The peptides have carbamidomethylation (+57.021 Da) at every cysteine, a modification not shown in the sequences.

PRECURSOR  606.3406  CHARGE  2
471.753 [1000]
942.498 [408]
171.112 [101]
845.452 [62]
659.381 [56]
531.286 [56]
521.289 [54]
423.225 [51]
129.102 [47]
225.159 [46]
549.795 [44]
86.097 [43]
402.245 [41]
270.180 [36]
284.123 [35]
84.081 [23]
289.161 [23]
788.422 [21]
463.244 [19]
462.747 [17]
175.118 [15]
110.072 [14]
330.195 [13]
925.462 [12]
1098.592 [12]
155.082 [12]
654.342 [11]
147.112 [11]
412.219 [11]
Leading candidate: IGVPGEKELGGR
Match confidence: near certain
Mods: none
Elemental formula: C52H90N16O17
Cleavages seen: 10 of 11
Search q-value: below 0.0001
Source protein: Thioredoxin reductase (BATR1942_15300, A0ABM5M1P7)
Protein positions: 119-130
Residues the ladder does not order: none
Explained peaks:
471.753,y9++
942.498,y9
171.112,b2
845.452,y8
659.381,y6
531.286,y5
521.289,y10++
423.225,y8++
549.795,y11++
86.097,imm(L/I)
402.245,y4
270.180,b3
284.123,int(PGE)
84.081,imm(K-NH3)
289.161,y3
788.422,y7
463.244,y9-NH3++
462.747,y9-H2O++
175.118,y1
330.195,y6++
925.462,y9-NH3
1098.592,y11
155.082,int(PG)
654.342,int(PGEKEL)
412.219,int(PGEK)

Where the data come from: Organism: Bacillus atrophaeus ATCC 9372. Sample details: strain: ATCC 9372; material: spores; extract: SDS-PAGE single band, trypsin digest. The proteins were cleaved with trypsin. Data acquired on Q Exactive HF.